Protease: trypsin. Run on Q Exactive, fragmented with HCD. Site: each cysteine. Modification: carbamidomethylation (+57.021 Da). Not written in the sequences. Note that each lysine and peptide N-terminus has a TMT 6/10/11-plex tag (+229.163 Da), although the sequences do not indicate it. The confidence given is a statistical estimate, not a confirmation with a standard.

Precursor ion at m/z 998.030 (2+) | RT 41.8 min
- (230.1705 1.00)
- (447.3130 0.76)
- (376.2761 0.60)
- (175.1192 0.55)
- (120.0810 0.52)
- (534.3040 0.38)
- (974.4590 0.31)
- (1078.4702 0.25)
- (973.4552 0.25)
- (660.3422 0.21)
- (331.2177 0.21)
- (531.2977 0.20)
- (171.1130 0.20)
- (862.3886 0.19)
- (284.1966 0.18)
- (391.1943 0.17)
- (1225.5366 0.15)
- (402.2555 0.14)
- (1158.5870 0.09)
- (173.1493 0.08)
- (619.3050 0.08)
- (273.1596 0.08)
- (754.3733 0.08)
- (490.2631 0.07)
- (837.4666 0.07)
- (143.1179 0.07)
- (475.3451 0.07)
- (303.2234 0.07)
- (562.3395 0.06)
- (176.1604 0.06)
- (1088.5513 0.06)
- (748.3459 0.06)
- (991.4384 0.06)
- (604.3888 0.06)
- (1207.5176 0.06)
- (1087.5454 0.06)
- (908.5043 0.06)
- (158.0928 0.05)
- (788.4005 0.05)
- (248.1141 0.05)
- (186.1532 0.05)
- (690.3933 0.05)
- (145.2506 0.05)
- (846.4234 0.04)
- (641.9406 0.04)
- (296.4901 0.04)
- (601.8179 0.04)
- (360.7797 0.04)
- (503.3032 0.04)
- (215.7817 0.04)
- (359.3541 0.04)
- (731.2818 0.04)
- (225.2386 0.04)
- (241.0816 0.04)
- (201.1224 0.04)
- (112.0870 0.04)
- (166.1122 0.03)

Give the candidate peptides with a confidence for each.
* TAEEQGELAFQDAK 0.99

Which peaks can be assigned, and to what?
Imm-F 120.0810, whole tag 230.1705, a1 303.2234, b1 331.2177, y1 376.2761, b2 402.2555, y2 447.3130, a3 503.3032, b3 531.2977, y3 562.3395, b4 660.3422, y4 690.3933, b5 788.4005, y5 837.4666, y6 908.5043, b7 974.4590, b8 1087.5454, b8 isotope 1088.5513, b9 1158.5870

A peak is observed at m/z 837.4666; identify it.
The signal at m/z 837.4666 is annotated y5: the last 5 residues (FQDAK), charge 1+.